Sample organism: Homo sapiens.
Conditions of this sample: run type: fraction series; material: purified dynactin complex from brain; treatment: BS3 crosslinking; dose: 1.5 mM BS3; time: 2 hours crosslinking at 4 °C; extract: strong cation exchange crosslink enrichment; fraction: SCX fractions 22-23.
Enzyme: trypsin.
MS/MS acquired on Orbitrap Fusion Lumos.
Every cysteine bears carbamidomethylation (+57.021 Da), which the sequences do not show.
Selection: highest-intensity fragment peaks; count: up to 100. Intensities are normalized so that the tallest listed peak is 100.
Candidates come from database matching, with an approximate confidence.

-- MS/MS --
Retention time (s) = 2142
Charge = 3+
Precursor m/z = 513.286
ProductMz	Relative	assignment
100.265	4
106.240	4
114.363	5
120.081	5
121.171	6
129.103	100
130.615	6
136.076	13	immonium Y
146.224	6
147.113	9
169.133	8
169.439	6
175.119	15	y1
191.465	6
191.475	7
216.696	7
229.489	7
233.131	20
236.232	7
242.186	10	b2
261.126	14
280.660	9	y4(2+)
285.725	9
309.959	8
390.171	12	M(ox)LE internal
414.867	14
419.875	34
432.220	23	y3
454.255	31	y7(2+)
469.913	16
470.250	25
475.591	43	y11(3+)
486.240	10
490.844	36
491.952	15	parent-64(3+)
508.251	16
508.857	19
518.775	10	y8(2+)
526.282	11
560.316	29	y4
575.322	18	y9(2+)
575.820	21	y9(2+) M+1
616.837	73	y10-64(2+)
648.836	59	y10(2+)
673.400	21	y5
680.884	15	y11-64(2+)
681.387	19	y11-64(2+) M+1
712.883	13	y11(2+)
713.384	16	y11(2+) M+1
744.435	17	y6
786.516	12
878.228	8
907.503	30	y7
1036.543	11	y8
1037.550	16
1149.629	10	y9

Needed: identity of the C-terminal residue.
Arginine (R)

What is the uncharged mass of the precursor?
1536.836 Da, where the mass equals 3 times (m/z − 1.00728).

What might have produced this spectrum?
IKM(ox)LEYALKQER
Posterior probability: 99%
Competing matches: none